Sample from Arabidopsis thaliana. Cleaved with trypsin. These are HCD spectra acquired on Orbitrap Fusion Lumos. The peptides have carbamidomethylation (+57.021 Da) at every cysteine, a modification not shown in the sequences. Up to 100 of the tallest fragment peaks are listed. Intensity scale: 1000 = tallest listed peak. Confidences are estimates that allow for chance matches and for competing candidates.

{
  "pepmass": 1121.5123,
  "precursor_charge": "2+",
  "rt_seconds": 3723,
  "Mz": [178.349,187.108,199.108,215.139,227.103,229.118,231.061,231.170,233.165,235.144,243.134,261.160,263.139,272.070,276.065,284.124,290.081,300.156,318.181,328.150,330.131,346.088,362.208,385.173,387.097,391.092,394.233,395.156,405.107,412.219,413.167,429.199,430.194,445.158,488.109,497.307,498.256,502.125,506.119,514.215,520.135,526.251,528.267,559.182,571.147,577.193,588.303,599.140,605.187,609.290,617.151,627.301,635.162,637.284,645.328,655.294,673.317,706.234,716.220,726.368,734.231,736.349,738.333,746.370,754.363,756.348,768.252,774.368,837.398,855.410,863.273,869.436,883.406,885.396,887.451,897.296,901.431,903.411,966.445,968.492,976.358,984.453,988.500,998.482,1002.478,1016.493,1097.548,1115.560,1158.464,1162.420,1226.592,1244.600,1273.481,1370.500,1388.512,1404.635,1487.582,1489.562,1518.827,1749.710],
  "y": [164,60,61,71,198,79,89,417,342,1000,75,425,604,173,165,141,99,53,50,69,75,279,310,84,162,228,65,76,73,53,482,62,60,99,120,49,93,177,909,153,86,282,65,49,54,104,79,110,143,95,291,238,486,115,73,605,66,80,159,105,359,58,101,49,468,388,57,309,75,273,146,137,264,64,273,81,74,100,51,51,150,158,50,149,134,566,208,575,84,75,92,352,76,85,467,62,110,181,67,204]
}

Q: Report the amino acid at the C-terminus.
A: The residue is leucine or isoleucine (L/I).

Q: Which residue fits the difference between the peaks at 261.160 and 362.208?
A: The separation is 101.048, consistent with threonine (T) at residue mass 101.048.

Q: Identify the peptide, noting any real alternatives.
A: FITPEGELEVECDDDVYVL
Confidence: almost certain

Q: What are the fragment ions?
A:
231.170: y2
233.165: a2
261.160: b2
284.124: internal PEG
300.156: internal GEL
328.150: internal TPE
330.131: internal DDV
346.088: internal DDD
362.208: b3
385.173: internal TPEG
387.097: internal ECD-H2O
391.092: internal CDD
394.233: y3
405.107: internal ECD
413.167: internal PEGE
429.199: internal EGEL
445.158: internal DDDV
506.119: internal CDDD
520.135: internal ECDD
526.251: internal PEGEL
588.303: b5
645.328: b6
655.294: internal PEGELE
746.370: a7
774.368: b7
869.436: b8-H2O
887.451: b8
988.500: a9
998.482: b9-H2O
1016.493: b9
1097.548: b10-H2O
1115.560: b10
1226.592: b11-H2O
1244.600: b11
1404.635: b12
1749.710: b15

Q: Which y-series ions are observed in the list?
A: y2 and y3.

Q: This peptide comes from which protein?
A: Ferredoxin-2, chloroplastic (FD2, P16972), residues 59 to 77; number of other genes with the same peptide: 1.